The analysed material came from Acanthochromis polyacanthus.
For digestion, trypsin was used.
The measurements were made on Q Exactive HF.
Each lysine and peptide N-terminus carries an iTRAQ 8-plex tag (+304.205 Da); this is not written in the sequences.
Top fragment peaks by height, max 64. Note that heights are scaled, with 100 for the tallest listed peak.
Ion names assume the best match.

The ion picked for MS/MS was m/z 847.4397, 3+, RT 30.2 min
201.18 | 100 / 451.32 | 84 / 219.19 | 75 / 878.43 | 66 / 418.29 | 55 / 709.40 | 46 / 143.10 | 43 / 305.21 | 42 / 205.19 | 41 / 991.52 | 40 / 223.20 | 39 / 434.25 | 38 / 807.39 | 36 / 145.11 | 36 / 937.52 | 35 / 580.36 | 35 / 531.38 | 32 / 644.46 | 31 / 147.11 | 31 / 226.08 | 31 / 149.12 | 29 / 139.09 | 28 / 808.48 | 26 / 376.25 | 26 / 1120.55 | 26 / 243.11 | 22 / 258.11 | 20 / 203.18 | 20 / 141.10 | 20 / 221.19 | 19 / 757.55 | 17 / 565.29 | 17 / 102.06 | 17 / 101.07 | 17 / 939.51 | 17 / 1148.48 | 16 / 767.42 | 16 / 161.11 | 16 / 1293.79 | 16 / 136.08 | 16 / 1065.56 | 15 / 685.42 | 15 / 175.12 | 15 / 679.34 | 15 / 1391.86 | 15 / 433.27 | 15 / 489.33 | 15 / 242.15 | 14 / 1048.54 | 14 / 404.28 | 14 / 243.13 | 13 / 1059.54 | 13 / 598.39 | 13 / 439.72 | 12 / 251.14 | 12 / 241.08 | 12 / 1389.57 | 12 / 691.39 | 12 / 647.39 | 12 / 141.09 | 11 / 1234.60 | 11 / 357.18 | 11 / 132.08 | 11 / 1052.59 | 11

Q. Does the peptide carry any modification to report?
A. No.

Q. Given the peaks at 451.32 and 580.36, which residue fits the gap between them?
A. Delta = 129.04; match: glutamate (E) (residue mass 129.04).

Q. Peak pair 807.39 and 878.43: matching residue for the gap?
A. Delta = 71.04; match: alanine (A) (residue mass 71.04).

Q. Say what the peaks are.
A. imm Q 101.07; imm E 102.06; tag ion 305.21; internal LEN 357.18; b1+ 434.25; y1+ 451.32; b2+ 565.29; y2+ 580.36; b3+ 679.34; y3-H2O+ 691.39; y3+ 709.40; b4+ 807.39; b5+ 878.43; y5+ 937.52; b6+ 991.52; y6-NH3+ 1048.54; y6+ 1065.56; b7+ 1120.55; b8+ 1234.60

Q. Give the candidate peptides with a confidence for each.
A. {"EMNQALENQLQEVEEK": "almost certain, 99%"}